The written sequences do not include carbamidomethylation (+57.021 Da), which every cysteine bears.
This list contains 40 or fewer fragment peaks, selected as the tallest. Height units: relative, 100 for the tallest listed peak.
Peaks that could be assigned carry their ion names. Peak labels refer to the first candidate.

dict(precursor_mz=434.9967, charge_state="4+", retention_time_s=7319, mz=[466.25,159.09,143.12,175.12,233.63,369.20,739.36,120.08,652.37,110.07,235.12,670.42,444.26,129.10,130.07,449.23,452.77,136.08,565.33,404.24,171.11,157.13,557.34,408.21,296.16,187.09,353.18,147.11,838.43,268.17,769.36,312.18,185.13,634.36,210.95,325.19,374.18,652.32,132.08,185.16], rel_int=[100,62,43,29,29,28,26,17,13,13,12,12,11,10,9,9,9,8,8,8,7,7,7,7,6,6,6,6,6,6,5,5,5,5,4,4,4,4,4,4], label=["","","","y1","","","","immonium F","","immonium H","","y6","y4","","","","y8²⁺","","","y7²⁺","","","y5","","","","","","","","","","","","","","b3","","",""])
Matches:
1. KMNVNFVPHLIPATR 99%
Share of listed intensity explained: 19%; Backbone bonds with an ion: 7 of 14; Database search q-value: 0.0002

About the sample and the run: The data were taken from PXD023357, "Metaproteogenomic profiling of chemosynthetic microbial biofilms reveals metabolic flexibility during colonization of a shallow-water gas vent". Sample details: organism: microbial mat metagenome (Epsilon- and Gammaproteobacteria); material: filamentous microbial biofilm; setting: shallow-water marine gas vent, about 3 m depth; extract: total protein, Laemmli buffer and urea, in-gel trypsin digest; method: label-free nanoLC-MS/MS, C18, Q Exactive HF, data-dependent acquisition. Protein cleavage by trypsin.